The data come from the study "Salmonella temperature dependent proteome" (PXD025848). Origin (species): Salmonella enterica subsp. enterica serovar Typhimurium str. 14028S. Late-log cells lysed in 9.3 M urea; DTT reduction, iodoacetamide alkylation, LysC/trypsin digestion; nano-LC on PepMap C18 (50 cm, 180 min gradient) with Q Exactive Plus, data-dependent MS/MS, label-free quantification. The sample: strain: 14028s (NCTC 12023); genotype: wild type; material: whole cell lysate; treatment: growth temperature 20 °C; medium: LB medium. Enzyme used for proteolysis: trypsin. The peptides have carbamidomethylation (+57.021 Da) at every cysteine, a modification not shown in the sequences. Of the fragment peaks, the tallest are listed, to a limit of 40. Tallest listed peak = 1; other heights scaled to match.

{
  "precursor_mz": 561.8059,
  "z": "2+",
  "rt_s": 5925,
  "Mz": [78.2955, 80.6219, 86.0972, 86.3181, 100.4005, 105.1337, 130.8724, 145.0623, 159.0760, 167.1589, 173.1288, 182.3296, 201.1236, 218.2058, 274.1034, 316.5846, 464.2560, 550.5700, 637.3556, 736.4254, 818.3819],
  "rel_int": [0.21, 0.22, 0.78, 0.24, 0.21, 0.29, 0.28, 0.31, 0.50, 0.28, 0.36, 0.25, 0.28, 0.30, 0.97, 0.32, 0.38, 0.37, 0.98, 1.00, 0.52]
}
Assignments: Imm-L/I = 86.0972; b2+ = 159.0760; b3+ = 274.1034; y5+ = 637.3556; y6+ = 736.4254
Match: TGDIVDYLVK
Est. probability: 0.90
Runners-up: none
PTMs: none
Elemental formula: C51H83N11O17
Calculated mass: 1121.5968 Da
Precursor error: +0.4 ppm
Bond coverage: 4 of 9
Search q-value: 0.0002
Neutral mass: 1121.597 Da